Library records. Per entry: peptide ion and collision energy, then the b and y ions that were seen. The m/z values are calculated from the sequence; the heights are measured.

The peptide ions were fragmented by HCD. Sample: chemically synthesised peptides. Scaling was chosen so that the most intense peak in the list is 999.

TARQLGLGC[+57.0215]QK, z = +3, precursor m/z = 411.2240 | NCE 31
147.113 430 y1
173.092 81 b2
229.130 115 b4(2+)
275.171 172 y2
285.672 325 b5(2+)
303.157 63 y5(2+)
314.182 51 b6(2+)
329.193 142 b3
435.202 63 y3
457.252 372 b4
492.223 999 y4
530.290 317 y9(2+)
565.809 341 y10(2+)
570.336 378 b5
605.308 295 y5
627.357 721 b6
662.329 478 y6

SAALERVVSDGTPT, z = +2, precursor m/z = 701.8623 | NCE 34
120.066 4 y1
159.076 47 b2
217.118 999 y2
230.114 43 b3
318.166 11 y3
343.198 8 b4
472.240 4 b5
514.772 1 b10(2+)
543.283 2 b11(2+)
577.246 2 y6
628.341 39 b6
727.410 28 b7
826.478 63 b8
913.510 24 b9
1028.537 139 b10
1060.527 12 y10
1085.559 67 b11
1173.611 6 y11
1186.606 228 b12
1244.648 5 y12

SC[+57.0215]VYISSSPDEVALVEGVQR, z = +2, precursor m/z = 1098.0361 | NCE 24
175.119 52 y1
248.070 138 b2
303.178 111 y2
347.138 357 b3
402.246 23 y3
459.267 179 y4
510.202 480 b4
588.310 414 y5
623.286 321 b5
687.378 232 y6
710.318 147 b6
797.350 39 b7
800.462 137 y7
843.439 23 y16(2+)
871.500 239 y8
884.382 128 b8
924.971 93 y17(2+)
970.568 80 y9
974.505 21 y18(2+)
1099.611 46 y10
1214.638 26 y11
1225.504 29 b11
1311.690 999 y12
1324.573 56 b12
1395.610 39 b13
1398.722 359 y13
1485.754 333 y14
1508.694 32 b14
1572.786 778 y15
1607.762 55 b15
1685.870 195 y16
1736.805 20 b16
1793.826 20 b17
1848.934 79 y17

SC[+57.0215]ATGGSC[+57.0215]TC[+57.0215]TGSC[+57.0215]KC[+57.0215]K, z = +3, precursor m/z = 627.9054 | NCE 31
147.113 45 y1
248.070 474 b2
307.143 71 y2
319.107 162 b3
595.269 53 y4
674.759 99 y11(2+)
682.301 73 y5
703.270 176 y12(2+)
731.781 627 y13(2+)
739.323 66 y6
782.305 812 y14(2+)
817.823 999 y15(2+)
840.370 113 y7
1000.401 67 y8
1101.449 81 y9

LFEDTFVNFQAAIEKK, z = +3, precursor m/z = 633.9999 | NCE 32
147.113 195 y1
261.160 755 b2
275.208 413 y2
330.208 17 y6(2+)
390.202 50 b3
394.237 16 y7(2+)
404.250 337 y3
467.771 67 y8(2+)
505.229 61 b4
517.334 238 y4
524.793 128 y9(2+)
574.327 150 y10(2+)
588.372 364 y5
606.277 73 b5
647.861 228 y11(2+)
659.409 624 y6
698.385 276 y12(2+)
753.345 85 b6
755.899 345 y13(2+)
787.467 356 y7
820.420 626 y14(2+)
852.414 36 b7
893.954 265 y15(2+)
934.536 428 y8
966.457 45 b8
1048.579 999 y9
1113.525 14 b9
1147.647 478 y10
1294.715 133 y11
1395.763 33 y12
1510.790 41 y13

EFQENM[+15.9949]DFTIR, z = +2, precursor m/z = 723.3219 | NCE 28
175.119 650 y1
277.118 115 b2
288.203 363 y2
389.251 847 y3
399.694 26 y6(2+)
405.177 192 b3
456.716 93 y7(2+)
521.237 33 y8(2+)
534.219 49 b4
536.319 500 y4
585.266 219 y9(2+)
651.346 567 y5
658.801 70 y10(2+)
798.381 408 y6
912.424 999 y7
1041.467 986 y8
1169.526 325 y9

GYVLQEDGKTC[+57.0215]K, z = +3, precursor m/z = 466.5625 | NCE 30
147.113 137 y1
221.092 675 b2
297.157 92 y5(2+)
307.143 94 y2
320.160 142 b3
354.671 53 y6(2+)
408.191 181 y3
419.192 62 y7(2+)
483.221 431 y8(2+)
536.286 27 y4
539.763 999 y9(2+)
589.298 473 y10(2+)
593.308 230 y5
708.334 346 y6
837.377 798 y7
965.436 301 y8
1078.520 24 y9

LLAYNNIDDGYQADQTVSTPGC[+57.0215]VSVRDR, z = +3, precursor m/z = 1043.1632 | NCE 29
175.119 306 y1
227.175 999 b2
298.213 597 b3
316.677 68 y5(2+)
461.276 40 b4
523.264 635 y9(2+)
573.788 117 y10(2+)
575.319 62 b5
617.304 345 y11(2+)
666.838 63 y12(2+)
689.362 72 b6
717.362 72 y13(2+)
781.391 487 y14(2+)
802.446 84 b7
838.905 138 y15(2+)
874.423 150 y16(2+)
938.453 237 y17(2+)
1019.984 69 y18(2+)
1045.521 87 y9
1048.495 764 y19(2+)
1106.008 388 y20(2+)
1163.522 885 y21(2+)
1220.064 175 y22(2+)
1277.085 279 y23(2+)
1334.107 327 y24(2+)
1415.638 165 y25(2+)
1451.157 146 y26(2+)
1451.680 776 b13